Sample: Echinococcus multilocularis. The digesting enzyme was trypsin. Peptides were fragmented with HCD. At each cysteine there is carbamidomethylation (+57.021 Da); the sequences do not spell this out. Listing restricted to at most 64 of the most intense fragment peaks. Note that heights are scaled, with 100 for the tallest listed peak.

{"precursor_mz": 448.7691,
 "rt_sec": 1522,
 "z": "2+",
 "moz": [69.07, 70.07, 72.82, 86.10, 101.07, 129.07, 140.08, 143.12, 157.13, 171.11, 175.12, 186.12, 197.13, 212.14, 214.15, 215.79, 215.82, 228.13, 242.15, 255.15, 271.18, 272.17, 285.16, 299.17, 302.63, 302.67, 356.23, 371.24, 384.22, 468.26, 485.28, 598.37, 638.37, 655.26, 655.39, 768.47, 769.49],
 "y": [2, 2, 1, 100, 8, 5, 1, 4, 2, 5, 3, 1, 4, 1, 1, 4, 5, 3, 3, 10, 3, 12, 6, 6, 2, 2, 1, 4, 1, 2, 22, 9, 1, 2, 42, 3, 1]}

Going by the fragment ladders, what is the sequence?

Neutral mass 895.524 Da (precursor m/z 448.7691, 2+).

y ladder from the C-terminus, baseline water + proton = 19.018:
y1 175.12: +156.10 = R
y2 272.17: +97.05 = P
y3 371.24: +99.07 = V
y4 485.28: +114.04 = N
y5 598.37: +113.09 = L/I
y6 655.39: +57.02 = G
y7 768.47: +113.08 = L/I
From the end of the y ladder to the whole peptide (MH+): 128.06 = perhaps Q, or A + G (order unknown)

Here is the b series, read from the N-terminus and starting from a proton (1.007):
b? 129.07: +128.06 = perhaps Q, or A + G (order unknown)
b? 242.15: +113.08 = L/I
b? 299.17: +57.02 = G

Combined: [128.06]LGLNVPR. These steps give only the mass of each gap. I and L are not distinguished.

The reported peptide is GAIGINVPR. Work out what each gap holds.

Gap 128.06 -> GA (128.059)
The peptide's calculated mass is 895.524 Da.

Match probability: 99%
Peak annotations: 175.12 (y1 +R), 272.17 (y2 +P), 371.24 (y3 +V), 485.28 (y4 +N), 598.37 (y5 +I), 655.39 (y6 +G), 768.47 (y7 +I), 129.07 (b2 +GA), 242.15 (b3 +I), 299.17 (b4 +G), 255.15 (y2-NH3), 468.26 (y4-NH3), 638.37 (y6-NH3), 101.07 (a2), 214.15 (a3), 271.18 (a4), 143.12 (int. IG-CO), 171.11 (int. IG), 197.13 (int. VP), 228.13 (int. IN), 285.16 (int. GIN), 384.22 (int. GINV), 70.07 (immonium P), 86.10 (immonium L/I)